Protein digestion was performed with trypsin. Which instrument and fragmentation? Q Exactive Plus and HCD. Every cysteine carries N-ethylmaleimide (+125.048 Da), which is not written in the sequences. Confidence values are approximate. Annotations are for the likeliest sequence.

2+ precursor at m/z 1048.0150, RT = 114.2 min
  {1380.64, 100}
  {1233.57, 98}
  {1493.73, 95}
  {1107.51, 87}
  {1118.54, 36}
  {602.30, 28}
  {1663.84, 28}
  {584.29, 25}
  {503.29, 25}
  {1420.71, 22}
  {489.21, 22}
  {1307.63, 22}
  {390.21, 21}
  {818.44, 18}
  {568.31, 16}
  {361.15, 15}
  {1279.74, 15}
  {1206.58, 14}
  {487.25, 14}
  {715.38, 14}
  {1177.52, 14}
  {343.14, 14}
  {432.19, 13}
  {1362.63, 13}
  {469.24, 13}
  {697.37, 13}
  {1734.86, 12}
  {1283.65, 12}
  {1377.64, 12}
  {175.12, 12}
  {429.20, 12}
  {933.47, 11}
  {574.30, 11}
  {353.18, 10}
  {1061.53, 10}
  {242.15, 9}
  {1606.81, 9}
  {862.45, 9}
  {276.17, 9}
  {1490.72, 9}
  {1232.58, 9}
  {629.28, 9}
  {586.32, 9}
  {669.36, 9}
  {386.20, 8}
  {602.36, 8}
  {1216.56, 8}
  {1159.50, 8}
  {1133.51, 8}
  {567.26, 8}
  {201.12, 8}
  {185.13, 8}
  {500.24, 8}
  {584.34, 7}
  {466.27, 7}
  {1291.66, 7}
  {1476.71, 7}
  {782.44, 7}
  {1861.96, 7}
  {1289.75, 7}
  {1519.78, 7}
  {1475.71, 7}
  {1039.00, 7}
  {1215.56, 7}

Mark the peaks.
y1 +R 175.12, y2 +T 276.17, y3 +N 390.21, y4 +L 503.29, y5 +V 602.36, y7 +SE 818.44, y8 +D 933.47, y9 +Q 1061.53, y10 +G 1118.54, y11 +N(+0.98) 1233.57, y12 +F 1380.64, y13 +L 1493.73, y14 +I 1606.81, y15 +G 1663.84, y16 +A 1734.86, b3 +MTQ 361.15, b4 +A 432.19, b5 +G 489.21, b6 +I 602.30, b7 +L 715.38, b8 +F 862.45, y11-18 1215.56, y11-17 1216.56, y12-18 1362.63, y13-18 1475.71, y13-17 1476.71, b3-18 343.14, b6-18 584.29, b7-18 697.37, a6 574.30, prec-18^2 1039.00, AGI internal 242.15

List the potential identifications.
MTQAGILFN(+0.98)GQDSEVLNTR
Match confidence: very strong

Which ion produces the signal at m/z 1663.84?
The peak at m/z 1663.84 comes from y15, that is, the last 15 residues (GILFNGQDSEVLNTR), charge 1+.

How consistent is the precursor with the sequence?
The calculated m/z comes out at 1048.0099, for an error of +4.9 ppm.

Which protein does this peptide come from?
Phosphotransferase (Hex-A, Q9W330), residues 387 to 405 (not unique: other genes encoding it, 1).

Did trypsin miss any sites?
None.